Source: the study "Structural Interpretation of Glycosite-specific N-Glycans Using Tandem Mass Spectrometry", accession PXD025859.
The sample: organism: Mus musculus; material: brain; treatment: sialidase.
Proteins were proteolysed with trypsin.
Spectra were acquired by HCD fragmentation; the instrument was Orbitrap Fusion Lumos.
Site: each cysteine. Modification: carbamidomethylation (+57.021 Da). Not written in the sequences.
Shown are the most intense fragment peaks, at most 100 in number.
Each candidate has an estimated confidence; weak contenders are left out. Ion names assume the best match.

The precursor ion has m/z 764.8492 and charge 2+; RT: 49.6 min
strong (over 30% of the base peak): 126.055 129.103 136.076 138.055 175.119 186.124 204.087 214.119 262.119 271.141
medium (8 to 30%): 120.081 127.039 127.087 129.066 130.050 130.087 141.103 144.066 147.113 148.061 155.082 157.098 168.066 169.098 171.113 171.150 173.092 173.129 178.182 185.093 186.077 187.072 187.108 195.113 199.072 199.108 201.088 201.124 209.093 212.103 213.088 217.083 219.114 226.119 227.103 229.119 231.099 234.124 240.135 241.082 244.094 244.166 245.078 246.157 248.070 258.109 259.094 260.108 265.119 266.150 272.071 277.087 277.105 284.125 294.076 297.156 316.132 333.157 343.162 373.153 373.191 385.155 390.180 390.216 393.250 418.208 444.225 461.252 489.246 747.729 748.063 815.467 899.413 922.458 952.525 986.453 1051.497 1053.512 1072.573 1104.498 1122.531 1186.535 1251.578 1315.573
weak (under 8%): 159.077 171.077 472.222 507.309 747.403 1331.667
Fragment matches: 147.113: y1 +K | 393.250: y3 +FV | 899.413: y7 | 986.453: y8 +S | 1186.535: y10 +AQ[Deamidated] | 1315.573: y11 +E | 214.119: b2 +NV | 343.162: b3 +E | 129.103: y1-H2O | 130.087: y1-NH3 | 922.458: y8-CH4SO | 1051.497: y9-CH4SO | 1122.531: y10-CH4SO | 1251.578: y11-CH4SO | 186.124: a2 | 120.081: immonium F
Best candidate: NVEAQ[Deamidated]STEEM[Oxidation]FVK - medium
Precursor neutral mass: 1527.684 Da